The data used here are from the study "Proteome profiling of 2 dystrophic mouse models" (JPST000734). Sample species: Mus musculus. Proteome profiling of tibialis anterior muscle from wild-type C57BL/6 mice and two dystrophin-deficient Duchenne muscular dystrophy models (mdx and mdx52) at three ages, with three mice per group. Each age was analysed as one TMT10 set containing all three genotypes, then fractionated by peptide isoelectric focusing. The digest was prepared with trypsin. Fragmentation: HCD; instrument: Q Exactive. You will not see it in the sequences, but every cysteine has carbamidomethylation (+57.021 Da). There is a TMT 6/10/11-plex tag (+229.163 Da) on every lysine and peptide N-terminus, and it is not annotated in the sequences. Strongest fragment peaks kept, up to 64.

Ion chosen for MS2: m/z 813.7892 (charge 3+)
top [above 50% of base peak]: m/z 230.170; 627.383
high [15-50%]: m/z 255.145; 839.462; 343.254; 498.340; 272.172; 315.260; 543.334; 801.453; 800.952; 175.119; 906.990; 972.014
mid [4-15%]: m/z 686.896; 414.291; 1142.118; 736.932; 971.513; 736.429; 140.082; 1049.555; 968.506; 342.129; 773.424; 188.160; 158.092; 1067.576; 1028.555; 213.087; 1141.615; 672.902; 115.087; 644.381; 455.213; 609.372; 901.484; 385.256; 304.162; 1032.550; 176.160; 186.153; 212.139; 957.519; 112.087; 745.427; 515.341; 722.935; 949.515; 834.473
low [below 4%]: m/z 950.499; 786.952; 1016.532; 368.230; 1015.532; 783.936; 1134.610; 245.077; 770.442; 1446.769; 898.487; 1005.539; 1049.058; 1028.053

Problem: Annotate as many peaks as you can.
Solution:
* 175.119 = y(1)
* 272.172 = y(2)
* 385.256 = y(3)
* 498.340 = y(4)
* 627.383 = y(5)
* 839.462 = y(7)
* 968.506 = y(8)
* 1067.576 = y(9)
* 898.487 = y(13)++
* 1049.058 = y(16)++
* 343.254 = b(1)
* 414.291 = b(2)
* 543.334 = b(3)
* 644.381 = b(4)
* 773.424 = b(5)
* 901.484 = b(6)
* 1015.532 = b(7)
* 686.896 = b(8)++
* 736.429 = b(9)++
* 800.952 = b(10)++
* 906.990 = b(12)++
* 971.513 = b(13)++
* 1028.053 = b(14)++
* 158.092 = y(1)-NH3
* 255.145 = y(2)-NH3
* 368.230 = y(3)-NH3
* 609.372 = y(5)-H2O
* 950.499 = y(8)-H2O
* 1049.555 = y(9)-H2O
* 315.260 = a(1)
* 515.341 = a(3)
* 745.427 = a(5)
* 213.087 = PD internal
* 245.077 = DE internal
* 342.129 = EPD internal
* 455.213 = PDEL internal
* 112.087 = imm(R-NH3)
* 230.170 = cleaved tag
* 736.932 = b(9)++ M+1
* 801.453 = b(10)++ M+1
* 972.014 = b(13)++ M+1
* 1016.532 = b(7) M+1
* 1028.555 = b(14)++ M+1

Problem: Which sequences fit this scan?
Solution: IAETEQNKVEPDELLPR
Posterior probability: 0.99

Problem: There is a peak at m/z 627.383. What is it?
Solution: For m/z 627.383, the assignment is y(5): the last 5 residues (ELLPR), charge 1+.

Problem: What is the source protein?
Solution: Cardiomyopathy-associated protein 5 (Cmya5, E9QLJ0), residues 1124 to 1140.

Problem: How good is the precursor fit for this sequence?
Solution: Calc. m/z 813.7880, error +1.4 ppm.